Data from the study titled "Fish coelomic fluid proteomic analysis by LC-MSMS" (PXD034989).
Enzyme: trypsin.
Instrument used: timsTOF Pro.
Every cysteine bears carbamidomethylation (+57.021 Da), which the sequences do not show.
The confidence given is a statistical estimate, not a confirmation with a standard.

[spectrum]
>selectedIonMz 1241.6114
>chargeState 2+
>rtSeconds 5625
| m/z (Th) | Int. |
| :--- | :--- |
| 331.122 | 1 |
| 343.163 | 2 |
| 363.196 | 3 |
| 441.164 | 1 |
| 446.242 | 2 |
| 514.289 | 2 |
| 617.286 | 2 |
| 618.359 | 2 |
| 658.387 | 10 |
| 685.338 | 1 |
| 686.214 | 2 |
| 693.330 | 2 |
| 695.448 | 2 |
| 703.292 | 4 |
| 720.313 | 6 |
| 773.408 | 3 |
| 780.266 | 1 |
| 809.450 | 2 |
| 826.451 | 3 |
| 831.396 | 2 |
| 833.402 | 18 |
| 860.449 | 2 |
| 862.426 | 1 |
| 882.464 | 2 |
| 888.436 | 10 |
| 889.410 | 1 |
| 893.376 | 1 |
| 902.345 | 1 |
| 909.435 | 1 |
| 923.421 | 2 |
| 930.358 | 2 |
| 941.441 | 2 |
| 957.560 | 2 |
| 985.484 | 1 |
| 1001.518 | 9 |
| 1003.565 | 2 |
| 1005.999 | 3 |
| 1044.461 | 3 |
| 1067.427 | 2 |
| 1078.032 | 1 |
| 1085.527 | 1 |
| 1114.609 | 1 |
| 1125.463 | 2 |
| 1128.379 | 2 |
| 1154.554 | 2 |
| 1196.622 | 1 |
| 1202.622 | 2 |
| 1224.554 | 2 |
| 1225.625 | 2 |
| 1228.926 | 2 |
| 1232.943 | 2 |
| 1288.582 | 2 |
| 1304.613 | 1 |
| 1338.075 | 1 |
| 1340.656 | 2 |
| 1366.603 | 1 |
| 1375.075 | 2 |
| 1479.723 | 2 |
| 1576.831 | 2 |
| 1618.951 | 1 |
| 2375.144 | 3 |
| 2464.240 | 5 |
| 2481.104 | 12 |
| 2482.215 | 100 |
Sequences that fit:
1. TEVDQFIGIDYSLIDDPVVTSR 0.90
Mods: none
Theoretical neutral mass: 2481.2275 Da
Error: -7.8 ppm
From protein: Phospholipid transfer protein (A0A8D0DCF8)
Location: 215-236
Identified fragments: 363.196 (y3); 658.387 (y6); 703.292 (b6-NH3); 720.313 (b6); 773.408 (y7); 833.402 (b7); 888.436 (y8); 985.484 (b9-H2O); 1001.518 (y9); 1114.609 (y10); 1479.723 (y13); 2482.215 (p)